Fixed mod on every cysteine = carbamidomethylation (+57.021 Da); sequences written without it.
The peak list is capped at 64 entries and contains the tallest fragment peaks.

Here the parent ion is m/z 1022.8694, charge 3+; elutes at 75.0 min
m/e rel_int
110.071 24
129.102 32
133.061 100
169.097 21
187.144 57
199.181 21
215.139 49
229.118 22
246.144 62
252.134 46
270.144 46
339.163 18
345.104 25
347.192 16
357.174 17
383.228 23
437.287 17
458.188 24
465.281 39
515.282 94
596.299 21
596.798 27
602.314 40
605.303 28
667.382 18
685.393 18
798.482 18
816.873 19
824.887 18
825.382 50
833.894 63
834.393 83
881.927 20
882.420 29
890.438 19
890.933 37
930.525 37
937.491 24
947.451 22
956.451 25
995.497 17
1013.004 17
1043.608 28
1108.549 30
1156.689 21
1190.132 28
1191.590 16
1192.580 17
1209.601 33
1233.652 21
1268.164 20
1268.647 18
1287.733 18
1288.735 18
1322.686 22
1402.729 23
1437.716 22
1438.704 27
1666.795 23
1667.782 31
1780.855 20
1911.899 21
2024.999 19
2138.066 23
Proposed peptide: IITHPNFNGNTLDNDIMLIKLSSPATLN, near certain
PTMs: none | Share of listed intensity explained: 76% | Bond coverage: 16 of 27 | Protein match: Trypsin (P00761) | Position in protein: 78-105 | Organism: Sus scrofa | Peptide ends: one end was not made by the enzyme | Residues whose order the peaks leave open: I1-H4, P5-N8, G9-N10, N14-D15, K20-S22, P24-A25
Fragment ions: Imm-H at 110.071, y1 at 133.061, int PA at 169.097, int IT-CO at 187.144, a2 at 199.181, int IT at 215.139, y2-NH3 at 229.118, y2 at 246.144, int PAT-H2O at 252.134, int PAT at 270.144, int DND at 345.104, y3 at 347.192, int SPAT at 357.174, int PATL at 383.228, a4 at 437.287, int LDND at 458.188, b4 at 465.281, y5 at 515.282, b11-H2O²⁺ at 596.299, b11-H2O²⁺+i at 596.798, y6 at 602.314, b11²⁺ at 605.303, b15-H2O²⁺ at 824.887, b15-NH3²⁺ at 825.382, b15²⁺ at 833.894, b15²⁺+i at 834.393, b16-NH3²⁺ at 881.927, b16²⁺ at 890.438, b16²⁺+i at 890.933, y9 at 930.525, b8 at 937.491, b17-NH3²⁺ at 947.451, y10 at 1043.608, b10 at 1108.549, y11 at 1156.689, b11-H2O at 1191.590, b11-NH3 at 1192.580, b11 at 1209.601, y12 at 1287.733, y12+i at 1288.735, b12 at 1322.686, b26-NH3²⁺ at 1402.729, b13 at 1437.716

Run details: Source organism: Homo sapiens. Experimental condition: material: laser-microdissected kidney biopsy tissue (FFPE); clinical group: idiopathic nephrotic syndrome. The enzyme used for digestion was trypsin. Fragmentation was carried out by HCD, with Orbitrap Exploris 480 as the instrument.